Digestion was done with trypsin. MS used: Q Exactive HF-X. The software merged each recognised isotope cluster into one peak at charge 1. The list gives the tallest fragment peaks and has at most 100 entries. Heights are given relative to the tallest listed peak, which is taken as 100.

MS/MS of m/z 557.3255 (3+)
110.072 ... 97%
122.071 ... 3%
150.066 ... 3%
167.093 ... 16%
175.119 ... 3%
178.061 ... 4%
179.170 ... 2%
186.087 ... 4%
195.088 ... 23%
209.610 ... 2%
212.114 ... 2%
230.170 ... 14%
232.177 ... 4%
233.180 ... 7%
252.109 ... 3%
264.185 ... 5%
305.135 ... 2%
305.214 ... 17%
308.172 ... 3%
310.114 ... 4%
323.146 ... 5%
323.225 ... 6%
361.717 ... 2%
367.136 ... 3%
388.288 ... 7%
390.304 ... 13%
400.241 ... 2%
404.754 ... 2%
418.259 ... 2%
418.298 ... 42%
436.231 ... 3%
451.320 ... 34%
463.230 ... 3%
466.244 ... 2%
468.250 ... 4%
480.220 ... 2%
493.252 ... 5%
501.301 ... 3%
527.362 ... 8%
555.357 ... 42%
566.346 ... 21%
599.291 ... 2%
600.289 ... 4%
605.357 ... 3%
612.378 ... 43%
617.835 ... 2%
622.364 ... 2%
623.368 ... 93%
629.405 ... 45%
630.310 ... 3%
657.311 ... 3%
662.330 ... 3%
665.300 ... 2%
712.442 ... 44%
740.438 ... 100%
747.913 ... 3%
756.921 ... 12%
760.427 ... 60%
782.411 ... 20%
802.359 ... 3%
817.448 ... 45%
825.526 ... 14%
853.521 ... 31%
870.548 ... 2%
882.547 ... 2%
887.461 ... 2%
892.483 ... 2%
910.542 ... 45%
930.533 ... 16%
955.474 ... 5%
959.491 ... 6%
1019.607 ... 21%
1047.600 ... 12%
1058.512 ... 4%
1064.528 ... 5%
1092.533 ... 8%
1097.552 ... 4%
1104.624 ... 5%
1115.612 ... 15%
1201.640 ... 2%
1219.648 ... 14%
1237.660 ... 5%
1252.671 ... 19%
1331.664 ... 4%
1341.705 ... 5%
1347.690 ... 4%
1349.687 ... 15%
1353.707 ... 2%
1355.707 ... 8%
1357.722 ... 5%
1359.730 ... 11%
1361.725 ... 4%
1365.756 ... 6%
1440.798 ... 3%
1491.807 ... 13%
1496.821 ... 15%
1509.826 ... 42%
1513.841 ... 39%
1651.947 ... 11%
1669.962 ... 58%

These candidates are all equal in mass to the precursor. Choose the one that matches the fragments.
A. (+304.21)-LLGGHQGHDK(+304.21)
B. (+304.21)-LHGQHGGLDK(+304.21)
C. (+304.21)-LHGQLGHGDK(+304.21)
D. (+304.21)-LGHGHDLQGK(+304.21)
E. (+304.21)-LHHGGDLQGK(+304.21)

Candidate C, (+304.21)-LHGQLGHGDK(+304.21). Compare the matched b and y ions: 8 for A, 11 for B, 17 for C, 5 for D and 6 for E.

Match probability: 99%
Ions assigned:
imm. H 110.072
internal-HG-CO 167.093
internal-GQ 186.087
internal-HG 195.088
internal-GHG 252.109
tag ion 305.214
internal-LGH 308.172
internal-HGD 310.114
internal-HGQ 323.146
b4-H2O 2+ 361.717
internal-GHGD 367.136
a1 390.304
b5-H2O 2+ 418.259
b1 418.298
internal-HGQL 436.231
y1 451.320
a2 527.362
b2 555.357
y2 566.346
y3-H2O 605.357
b3 612.378
y9-H2O 2+ 617.835
y3 623.368
a4 712.442
b4 740.438
y4 760.427
y5 817.448
a5 825.526
b5 853.521
a6 882.547
b6 910.542
y6 930.533
a7 1019.607
b7 1047.600
b8 1104.624
y8 1115.612
b9-H2O 1201.640
b9 1219.648
y9 1252.671
prec 1669.962